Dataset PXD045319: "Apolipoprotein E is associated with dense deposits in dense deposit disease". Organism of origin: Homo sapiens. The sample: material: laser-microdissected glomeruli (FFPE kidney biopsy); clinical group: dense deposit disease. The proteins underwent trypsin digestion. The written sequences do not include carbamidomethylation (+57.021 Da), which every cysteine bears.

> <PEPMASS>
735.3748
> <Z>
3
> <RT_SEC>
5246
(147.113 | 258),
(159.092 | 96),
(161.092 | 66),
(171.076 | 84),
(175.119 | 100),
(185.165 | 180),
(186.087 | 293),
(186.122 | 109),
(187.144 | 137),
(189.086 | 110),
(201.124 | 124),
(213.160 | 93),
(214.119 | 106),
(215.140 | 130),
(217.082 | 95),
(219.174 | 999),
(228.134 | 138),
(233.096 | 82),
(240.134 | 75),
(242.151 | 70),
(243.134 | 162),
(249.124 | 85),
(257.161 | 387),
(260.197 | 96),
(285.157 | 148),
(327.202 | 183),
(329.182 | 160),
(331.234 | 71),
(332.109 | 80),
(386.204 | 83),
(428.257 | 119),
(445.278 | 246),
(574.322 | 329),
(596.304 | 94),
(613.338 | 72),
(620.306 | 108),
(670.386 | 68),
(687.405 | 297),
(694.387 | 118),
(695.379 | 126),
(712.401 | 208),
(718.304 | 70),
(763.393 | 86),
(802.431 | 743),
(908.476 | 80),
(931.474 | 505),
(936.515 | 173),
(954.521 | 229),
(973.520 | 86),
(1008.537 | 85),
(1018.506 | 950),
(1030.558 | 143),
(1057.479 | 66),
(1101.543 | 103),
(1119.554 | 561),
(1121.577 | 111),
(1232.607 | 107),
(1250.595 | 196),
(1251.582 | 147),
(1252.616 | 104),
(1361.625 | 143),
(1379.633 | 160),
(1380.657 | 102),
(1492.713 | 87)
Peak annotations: 147.113 [y(1) +K]; 260.197 [y(2) +L]; 331.234 [y(3) +A]; 445.278 [y(4) +N]; 574.322 [y(5) +E]; 687.405 [y(6) +L]; 802.431 [y(7) +D]; 931.474 [y(8) +E]; 1018.506 [y(9) +S]; 1119.554 [y(10) +T]; 1250.595 [y(11) +M]; 1379.633 [y(12) +E]; 1492.713 [y(13) +L]; 186.087 [b(3) +GAG]; 285.157 [b(4) +V]; 386.204 [b(5) +T]; 712.401 [b(8) +LNV]; 954.521 [b(10) +LE]; 1101.543 [y(10)-H2O]; 1361.625 [y(12)-H2O]; 596.304 [b(7)-NH3]; 694.387 [b(8)-H2O]; 695.379 [b(8)-NH3]; 936.515 [b(10)-H2O]; 257.161 [a(4)]; 161.092 [int TS-CO]; 171.076 [int TS-H2O]; 185.165 [int VL-CO]; 186.122 [int NV-CO]; 187.144 [int TL-CO]; 189.086 [int TS]; 201.124 [int VT]; 213.160 [int VL]; 214.119 [int NV]; 215.140 [int TL]; 217.082 [int SE]; 228.134 [int LN]; 233.096 [int MT]; 243.134 [int LE]; 327.202 [int LNV]; 329.182 [int TLN]; 332.109 [int SED]
Best candidate: GAGVTLNVLEMTSEDLENALK, probability 0.99
Share of listed intensity explained: 74% | Order not fixed by the main ion series: G1-G3, L6-V8